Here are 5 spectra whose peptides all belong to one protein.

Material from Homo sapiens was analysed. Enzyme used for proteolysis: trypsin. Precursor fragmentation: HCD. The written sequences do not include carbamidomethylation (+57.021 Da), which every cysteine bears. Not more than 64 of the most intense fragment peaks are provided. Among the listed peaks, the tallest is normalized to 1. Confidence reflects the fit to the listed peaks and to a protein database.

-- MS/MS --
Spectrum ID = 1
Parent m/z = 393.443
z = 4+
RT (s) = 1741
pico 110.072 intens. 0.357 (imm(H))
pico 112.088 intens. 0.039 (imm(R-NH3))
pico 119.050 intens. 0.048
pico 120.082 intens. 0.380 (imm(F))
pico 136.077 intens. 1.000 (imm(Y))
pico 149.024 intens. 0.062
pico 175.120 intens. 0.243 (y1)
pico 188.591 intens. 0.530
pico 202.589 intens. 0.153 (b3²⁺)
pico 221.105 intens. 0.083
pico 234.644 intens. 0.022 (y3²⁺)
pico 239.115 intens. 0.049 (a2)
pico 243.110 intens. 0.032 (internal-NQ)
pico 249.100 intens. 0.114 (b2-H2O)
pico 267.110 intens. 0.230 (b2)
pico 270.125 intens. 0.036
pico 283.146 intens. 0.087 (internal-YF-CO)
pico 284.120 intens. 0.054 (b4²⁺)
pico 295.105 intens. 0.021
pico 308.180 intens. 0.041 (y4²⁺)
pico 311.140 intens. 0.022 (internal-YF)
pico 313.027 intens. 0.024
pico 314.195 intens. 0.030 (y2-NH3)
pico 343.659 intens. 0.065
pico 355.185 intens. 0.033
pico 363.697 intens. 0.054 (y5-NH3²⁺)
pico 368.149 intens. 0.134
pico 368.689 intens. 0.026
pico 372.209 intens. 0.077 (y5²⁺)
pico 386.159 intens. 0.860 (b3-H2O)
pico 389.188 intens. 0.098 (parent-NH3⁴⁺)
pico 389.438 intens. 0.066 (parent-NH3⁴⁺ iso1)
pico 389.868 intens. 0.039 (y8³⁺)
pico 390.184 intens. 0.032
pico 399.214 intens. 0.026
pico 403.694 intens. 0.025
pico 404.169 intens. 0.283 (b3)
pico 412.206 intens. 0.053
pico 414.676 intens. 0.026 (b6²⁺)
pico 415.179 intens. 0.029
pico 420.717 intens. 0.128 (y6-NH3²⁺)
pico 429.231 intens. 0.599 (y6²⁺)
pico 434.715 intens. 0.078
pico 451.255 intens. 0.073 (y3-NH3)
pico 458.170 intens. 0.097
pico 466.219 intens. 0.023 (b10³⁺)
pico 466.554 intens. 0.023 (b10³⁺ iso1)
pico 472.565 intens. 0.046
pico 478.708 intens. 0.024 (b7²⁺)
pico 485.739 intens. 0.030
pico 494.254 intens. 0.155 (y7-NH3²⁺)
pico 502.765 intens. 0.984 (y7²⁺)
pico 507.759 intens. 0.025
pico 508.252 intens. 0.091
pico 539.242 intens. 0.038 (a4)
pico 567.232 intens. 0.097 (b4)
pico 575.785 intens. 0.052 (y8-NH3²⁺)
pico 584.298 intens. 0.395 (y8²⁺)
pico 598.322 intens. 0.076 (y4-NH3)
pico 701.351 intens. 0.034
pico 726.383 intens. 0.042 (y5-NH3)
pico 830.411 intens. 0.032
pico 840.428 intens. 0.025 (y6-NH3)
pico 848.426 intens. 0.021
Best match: HEHYFNQFHRR
Confidence: secure, 99%
Other candidates: none found

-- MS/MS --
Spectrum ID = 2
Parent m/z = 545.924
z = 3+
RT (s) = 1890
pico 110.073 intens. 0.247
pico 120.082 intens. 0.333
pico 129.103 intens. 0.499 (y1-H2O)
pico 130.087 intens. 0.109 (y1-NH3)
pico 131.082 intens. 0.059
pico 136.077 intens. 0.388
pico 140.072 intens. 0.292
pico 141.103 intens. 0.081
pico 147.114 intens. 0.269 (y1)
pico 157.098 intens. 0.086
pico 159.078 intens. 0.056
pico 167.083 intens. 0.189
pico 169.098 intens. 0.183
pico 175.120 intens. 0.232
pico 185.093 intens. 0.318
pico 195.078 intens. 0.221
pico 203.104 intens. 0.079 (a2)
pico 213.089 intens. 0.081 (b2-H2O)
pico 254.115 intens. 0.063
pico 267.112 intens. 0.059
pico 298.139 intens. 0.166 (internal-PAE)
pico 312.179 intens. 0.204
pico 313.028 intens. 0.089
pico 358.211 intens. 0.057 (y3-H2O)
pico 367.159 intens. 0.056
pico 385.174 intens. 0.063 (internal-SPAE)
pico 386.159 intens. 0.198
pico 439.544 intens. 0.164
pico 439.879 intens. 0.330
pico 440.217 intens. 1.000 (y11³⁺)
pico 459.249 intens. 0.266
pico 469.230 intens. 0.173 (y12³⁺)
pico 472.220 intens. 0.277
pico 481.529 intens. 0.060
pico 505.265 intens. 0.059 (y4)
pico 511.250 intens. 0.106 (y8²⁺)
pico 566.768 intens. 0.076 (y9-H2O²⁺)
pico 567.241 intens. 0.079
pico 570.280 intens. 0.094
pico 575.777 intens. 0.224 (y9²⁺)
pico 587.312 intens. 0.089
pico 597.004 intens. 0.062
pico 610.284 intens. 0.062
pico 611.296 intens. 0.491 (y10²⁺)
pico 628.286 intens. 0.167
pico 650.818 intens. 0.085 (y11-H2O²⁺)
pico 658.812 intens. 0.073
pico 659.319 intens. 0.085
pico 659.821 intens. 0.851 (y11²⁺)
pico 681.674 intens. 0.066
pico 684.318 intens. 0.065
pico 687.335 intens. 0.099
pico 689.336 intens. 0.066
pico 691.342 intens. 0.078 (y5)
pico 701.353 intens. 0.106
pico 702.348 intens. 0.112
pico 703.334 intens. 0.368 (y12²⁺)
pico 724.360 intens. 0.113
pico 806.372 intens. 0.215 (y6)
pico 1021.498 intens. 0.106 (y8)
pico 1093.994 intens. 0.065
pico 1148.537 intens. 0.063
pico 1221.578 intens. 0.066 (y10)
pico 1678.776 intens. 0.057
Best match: ETSPAESKDWEQTK
Confidence: secure, 99%
Other candidates: none found

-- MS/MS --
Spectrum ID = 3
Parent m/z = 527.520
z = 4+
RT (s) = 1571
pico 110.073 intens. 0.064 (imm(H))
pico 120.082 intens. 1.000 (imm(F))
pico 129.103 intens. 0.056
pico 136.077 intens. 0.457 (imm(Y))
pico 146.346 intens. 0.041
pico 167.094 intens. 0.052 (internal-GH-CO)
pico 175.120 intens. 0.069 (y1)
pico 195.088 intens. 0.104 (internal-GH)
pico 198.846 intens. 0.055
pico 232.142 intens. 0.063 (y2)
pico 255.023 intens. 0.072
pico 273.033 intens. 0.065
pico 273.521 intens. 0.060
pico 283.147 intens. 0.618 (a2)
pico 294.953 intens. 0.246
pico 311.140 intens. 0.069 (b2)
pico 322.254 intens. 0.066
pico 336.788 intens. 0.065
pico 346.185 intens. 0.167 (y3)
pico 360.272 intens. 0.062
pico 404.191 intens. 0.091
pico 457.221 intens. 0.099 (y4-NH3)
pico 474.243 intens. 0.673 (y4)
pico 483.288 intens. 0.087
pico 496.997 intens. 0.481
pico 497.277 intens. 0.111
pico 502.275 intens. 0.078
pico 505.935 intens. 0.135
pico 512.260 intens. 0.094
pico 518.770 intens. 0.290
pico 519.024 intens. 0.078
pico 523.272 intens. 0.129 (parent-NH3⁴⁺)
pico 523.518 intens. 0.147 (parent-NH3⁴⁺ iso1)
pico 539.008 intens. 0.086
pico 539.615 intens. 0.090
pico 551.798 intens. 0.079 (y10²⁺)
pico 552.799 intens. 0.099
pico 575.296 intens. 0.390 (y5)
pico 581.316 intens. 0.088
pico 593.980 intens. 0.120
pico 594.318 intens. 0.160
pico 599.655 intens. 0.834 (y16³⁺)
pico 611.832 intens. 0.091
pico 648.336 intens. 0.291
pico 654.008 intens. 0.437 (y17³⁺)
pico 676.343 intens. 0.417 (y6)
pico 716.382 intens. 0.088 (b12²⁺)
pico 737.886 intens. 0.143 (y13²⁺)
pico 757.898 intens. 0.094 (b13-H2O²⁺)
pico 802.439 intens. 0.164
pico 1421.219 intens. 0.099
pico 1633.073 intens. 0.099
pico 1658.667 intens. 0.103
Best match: FYGHKEKDKGLQTTQNGR
Confidence: probable, 90%
Other candidates: none found

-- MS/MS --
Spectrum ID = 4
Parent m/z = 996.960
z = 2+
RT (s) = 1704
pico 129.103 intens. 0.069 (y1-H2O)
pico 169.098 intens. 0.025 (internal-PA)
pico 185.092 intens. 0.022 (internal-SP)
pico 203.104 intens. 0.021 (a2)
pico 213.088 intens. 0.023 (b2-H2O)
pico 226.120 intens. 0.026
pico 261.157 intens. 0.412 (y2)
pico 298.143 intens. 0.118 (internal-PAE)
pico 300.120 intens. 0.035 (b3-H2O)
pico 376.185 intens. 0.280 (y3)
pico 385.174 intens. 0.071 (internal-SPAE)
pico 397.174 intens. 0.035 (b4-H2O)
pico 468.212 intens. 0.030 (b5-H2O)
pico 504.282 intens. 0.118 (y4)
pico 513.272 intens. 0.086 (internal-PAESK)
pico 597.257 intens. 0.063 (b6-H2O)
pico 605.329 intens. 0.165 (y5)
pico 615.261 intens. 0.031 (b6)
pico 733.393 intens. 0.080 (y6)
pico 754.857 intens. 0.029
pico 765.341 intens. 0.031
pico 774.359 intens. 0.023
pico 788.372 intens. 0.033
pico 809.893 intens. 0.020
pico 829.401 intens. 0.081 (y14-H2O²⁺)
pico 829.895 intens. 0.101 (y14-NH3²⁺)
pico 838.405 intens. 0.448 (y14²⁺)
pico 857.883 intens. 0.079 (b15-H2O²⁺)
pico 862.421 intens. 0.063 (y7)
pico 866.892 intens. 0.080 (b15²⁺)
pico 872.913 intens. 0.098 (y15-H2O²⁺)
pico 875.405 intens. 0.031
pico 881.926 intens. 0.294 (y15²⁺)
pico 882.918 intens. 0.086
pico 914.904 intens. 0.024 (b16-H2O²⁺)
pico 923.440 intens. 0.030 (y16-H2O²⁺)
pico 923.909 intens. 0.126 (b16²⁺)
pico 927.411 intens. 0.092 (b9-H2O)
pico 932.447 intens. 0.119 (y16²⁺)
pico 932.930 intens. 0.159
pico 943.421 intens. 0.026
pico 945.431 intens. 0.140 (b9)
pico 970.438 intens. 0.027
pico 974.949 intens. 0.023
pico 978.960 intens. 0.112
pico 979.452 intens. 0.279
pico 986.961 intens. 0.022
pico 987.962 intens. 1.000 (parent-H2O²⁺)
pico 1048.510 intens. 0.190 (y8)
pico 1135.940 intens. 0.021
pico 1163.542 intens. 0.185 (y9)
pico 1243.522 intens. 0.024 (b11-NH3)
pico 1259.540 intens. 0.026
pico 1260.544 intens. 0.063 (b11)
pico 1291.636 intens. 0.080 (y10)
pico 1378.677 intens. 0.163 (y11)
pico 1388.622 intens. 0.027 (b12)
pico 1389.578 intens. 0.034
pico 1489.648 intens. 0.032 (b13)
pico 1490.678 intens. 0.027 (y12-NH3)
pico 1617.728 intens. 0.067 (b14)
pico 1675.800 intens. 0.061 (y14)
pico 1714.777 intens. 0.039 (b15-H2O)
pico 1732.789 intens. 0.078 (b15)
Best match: ETSPAESKDWEQTKDNK
Confidence: probable, 90%
Other candidates: none found

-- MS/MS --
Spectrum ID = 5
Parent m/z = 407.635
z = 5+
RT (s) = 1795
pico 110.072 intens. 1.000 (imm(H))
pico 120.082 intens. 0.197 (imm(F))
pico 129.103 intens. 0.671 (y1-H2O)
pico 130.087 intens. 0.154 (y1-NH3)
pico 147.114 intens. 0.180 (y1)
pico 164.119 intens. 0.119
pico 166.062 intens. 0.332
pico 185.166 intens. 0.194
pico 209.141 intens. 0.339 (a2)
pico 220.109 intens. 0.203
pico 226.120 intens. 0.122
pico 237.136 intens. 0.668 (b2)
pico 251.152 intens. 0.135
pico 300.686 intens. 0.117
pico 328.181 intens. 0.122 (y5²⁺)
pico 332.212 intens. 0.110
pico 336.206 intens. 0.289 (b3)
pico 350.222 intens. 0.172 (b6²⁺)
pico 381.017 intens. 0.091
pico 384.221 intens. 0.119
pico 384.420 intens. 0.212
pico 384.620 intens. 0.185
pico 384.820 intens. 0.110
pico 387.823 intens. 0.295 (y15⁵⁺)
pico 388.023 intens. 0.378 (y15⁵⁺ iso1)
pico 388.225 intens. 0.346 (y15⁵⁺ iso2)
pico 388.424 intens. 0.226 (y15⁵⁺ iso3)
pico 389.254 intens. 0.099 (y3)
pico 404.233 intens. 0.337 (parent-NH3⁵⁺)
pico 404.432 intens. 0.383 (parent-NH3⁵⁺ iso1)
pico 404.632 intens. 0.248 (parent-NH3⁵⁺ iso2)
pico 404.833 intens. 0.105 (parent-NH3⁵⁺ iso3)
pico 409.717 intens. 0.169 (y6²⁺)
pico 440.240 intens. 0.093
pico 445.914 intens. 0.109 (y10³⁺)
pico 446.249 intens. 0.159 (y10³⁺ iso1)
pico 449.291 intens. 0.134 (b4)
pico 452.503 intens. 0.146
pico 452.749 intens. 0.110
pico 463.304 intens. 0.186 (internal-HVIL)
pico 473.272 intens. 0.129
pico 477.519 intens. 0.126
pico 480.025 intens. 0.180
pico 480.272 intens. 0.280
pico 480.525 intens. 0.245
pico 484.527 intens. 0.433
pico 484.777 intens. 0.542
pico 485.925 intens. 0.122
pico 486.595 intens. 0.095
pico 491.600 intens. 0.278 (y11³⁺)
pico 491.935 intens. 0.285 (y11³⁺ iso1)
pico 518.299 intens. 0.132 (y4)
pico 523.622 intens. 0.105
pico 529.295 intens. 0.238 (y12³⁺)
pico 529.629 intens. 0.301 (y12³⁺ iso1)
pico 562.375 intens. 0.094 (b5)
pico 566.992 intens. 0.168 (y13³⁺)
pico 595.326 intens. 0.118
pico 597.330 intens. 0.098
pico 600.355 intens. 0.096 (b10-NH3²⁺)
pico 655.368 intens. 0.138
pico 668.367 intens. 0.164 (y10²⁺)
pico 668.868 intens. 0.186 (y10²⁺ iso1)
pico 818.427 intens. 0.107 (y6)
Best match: VHVILHFKNKYHENKK
Confidence: secure, 99%
Other candidates: none found

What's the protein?
Calreticulin-3 (CALR3, Q96L12).

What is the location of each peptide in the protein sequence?
FYGHKEKDKGLQTTQNGR (56-73), VHVILHFKNKYHENKK (144-159), ETSPAESKDWEQTK (208-221), ETSPAESKDWEQTKDNK (208-224), HEHYFNQFHRR (371-381).

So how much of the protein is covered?
Covered: 62 of 384 residues = 16%.